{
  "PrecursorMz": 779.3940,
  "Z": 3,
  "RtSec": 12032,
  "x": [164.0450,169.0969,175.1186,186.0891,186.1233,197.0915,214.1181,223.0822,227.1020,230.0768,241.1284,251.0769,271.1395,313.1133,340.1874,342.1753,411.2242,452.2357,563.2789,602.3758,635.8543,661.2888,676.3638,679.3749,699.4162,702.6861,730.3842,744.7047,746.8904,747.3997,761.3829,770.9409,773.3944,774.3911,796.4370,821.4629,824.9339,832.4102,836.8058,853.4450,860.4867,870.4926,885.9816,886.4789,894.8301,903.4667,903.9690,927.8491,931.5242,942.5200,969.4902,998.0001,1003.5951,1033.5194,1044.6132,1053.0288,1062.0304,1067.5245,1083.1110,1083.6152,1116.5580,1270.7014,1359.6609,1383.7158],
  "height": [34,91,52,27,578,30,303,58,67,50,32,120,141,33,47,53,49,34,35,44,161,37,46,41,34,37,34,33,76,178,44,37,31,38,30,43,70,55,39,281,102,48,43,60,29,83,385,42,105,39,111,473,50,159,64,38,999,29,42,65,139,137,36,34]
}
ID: NVGAGMTGGVTFLLDEGDRVTAR
P(correct): 99%
Calculated monoisotopic mass: 2335.1590 Da
Mass error: +0.5 ppm
Intensity explained: 61%
Bond coverage: 11 of 22
Precursor neutral mass: 2335.160 Da
Stretches of unproven order: N1-V2, G9-V10, T11-D15, E16-D18, R19-A22
Matched peaks:
  175.1186 y1
  186.0891 int. GAG
  186.1233 a2
  197.0915 b2-NH3
  214.1181 b2
  271.1395 b3
  342.1753 b4
  452.2357 y8^2
  602.3758 y5
  746.8904 y13^2
  773.3944 parent-H2O^3
  824.9339 y15^2
  853.4450 y16^2
  903.4667 y8
  903.9690 y17^2
  969.4902 y18^2
  998.0001 y19^2
  1033.5194 y20^2
  1053.0288 y21-H2O^2
  1062.0304 y21^2

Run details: Protease for the digest: trypsin. Spectra were acquired by HCD fragmentation; the instrument was Q Exactive.